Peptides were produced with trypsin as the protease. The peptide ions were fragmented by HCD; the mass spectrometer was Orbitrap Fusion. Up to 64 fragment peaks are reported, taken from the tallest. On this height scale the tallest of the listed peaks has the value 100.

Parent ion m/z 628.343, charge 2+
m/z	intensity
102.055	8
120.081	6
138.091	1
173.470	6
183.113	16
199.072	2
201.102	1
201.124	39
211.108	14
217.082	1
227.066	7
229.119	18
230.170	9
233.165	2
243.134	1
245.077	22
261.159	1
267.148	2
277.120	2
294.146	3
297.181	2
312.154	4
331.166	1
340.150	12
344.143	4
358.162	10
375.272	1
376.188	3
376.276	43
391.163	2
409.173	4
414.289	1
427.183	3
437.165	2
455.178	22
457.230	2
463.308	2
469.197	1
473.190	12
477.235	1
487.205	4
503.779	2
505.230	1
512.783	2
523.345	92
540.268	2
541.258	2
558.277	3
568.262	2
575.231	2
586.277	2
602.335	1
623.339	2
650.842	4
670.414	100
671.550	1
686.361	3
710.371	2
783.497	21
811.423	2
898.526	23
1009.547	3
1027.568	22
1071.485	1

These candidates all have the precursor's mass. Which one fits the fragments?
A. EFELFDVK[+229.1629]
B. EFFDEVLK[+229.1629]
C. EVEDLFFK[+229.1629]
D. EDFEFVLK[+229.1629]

Answer: C, EVEDLFFK[+229.1629]. The b and y ion matches total 2 for A, 2 for B, 10 for C and 2 for D.

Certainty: confident, 99%
Peak labels: 102.055 = a1 | 120.081 = imm(F) | 201.124 = a2 | 211.108 = b2-18 | 217.082 = ED-28 internal | 227.066 = ED-18 internal | 229.119 = b2 | 230.170 = intact tag | 233.165 = LF-28 internal | 245.077 = ED internal | 261.159 = LF internal | 340.150 = b3-18 | 344.143 = VED internal | 358.162 = b3 | 376.188 = DLF internal | 376.276 = y1 | 455.178 = b4-18 | 457.230 = VEDL internal | 473.190 = b4 | 505.230 = EDLF internal | 523.345 = y2 | 558.277 = a5 | 568.262 = b5-18 | 586.277 = b5 | 670.414 = y3 | 783.497 = y4 | 898.526 = y5 | 1027.568 = y6